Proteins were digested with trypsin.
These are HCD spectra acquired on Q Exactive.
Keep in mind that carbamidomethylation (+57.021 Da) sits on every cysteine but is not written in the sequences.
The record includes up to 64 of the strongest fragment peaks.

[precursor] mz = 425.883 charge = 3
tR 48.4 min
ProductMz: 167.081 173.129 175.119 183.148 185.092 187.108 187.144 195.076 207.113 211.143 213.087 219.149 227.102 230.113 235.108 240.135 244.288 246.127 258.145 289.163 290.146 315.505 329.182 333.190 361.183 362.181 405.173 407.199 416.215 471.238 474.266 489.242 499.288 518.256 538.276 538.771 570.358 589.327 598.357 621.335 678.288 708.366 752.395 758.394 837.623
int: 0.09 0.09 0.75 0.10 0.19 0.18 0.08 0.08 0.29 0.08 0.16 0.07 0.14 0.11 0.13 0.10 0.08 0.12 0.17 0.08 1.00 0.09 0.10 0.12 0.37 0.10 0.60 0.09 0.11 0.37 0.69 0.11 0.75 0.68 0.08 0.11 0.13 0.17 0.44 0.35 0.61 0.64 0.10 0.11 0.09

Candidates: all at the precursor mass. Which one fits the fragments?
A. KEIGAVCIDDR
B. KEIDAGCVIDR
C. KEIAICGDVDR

A, namely KEIGAVCIDDR.

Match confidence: 99%
Matched peaks:
- 175.12: y1 +R
- 290.15: y2 +D
- 405.17: y3 +D
- 518.26: y4 +I
- 678.29: y5 +C
- 258.15: b2 +KE
- 499.29: b5 +IGA
- 598.36: b6 +V
- 758.39: b7 +C
- 240.14: b2-H2O
- 570.36: a6
Looks chimeric with: AASFLADR, charge 2, m/z 425.72; its peaks: b3 230.11, y3 361.18, y4 474.27, y5 621.34, y6 708.37